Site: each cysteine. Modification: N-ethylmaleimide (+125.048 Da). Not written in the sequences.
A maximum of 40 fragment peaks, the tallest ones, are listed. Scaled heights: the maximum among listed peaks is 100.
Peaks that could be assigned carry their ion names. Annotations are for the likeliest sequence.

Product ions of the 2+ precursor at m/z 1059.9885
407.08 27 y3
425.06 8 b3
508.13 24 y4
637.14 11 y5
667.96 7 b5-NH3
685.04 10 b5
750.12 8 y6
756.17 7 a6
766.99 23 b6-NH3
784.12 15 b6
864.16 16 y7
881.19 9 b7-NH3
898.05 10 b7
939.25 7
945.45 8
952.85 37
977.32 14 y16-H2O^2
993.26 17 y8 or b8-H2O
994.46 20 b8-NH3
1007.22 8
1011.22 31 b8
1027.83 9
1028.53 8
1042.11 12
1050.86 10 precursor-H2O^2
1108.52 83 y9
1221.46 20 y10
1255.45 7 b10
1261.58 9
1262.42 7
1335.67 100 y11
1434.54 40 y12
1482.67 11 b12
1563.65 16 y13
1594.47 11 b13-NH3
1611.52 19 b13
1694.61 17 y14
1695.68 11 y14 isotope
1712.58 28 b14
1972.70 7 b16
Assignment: FYNMEVNIDENLETPYK 0.99
Modifications: none; Mass error: +0.4 ppm; Bonds covered: 12 of 16; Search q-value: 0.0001; Order not shown by the fragments: F1-N3, D9-E10, P15-Y16

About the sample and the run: Protease for the digest: trypsin. Instrument: Orbitrap Fusion Lumos (fragmentation by CID). Fragment tolerance: 0.5 m/z.